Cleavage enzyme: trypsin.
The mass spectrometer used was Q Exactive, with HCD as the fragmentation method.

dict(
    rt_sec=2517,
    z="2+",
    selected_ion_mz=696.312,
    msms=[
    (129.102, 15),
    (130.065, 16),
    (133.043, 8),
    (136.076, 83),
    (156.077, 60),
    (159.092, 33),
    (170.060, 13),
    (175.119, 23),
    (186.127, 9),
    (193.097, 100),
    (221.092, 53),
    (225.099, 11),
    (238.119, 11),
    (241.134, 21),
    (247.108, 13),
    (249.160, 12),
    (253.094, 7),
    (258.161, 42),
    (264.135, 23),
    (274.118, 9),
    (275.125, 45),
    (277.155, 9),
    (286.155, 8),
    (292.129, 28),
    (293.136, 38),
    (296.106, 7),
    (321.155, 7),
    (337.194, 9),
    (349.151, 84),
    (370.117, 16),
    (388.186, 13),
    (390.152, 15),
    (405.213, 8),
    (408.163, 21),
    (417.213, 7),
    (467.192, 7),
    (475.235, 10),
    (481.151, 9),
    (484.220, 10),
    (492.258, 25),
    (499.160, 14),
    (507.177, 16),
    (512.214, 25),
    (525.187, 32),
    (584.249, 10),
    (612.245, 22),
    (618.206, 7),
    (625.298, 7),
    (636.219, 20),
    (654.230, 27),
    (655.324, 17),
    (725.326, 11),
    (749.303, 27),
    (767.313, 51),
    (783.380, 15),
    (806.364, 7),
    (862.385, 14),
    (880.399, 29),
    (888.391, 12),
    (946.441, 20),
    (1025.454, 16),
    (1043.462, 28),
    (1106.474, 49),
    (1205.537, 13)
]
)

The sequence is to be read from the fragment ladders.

The precursor's neutral mass is 1390.609 Da, given m/z 696.312 and charge 2+.

y series | from C-terminus | start H2O + H+ (19.018):
y1 175.119: +156.101 = R
y? 492.258: +317.139 = possibly M + W (order not shown)
y? 655.324: +163.066 = Y
y? 783.380: +128.056 = Q
y? 946.441: +163.061 = Y
y? 1106.474: +160.033 = C(+57.02)
y? 1205.537: +99.063 = V
From the last y ion up to MH+: 186.08 = W

Reading, N- to C-terminus: WVC[+57.0215]YQY(317.139 Da)R (unresolved stretches are given as masses).

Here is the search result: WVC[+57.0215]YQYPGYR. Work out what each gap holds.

- PGY: calculated 317.138, observed 317.139
Whole peptide: calculated 1390.613 Da, measured 1390.609.

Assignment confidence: firm, 99%
What each peak is: 133.04: imm. C(cam); 136.08: imm. Y; 159.09: imm. W; 175.12: y1; 258.16: a2; 286.16: b2; 321.16: y2-NH3; 475.24: y4-NH3; 492.26: y4; 655.32: y5; 783.38: y6; 946.44: y7; 1106.47: y8; 1205.54: y9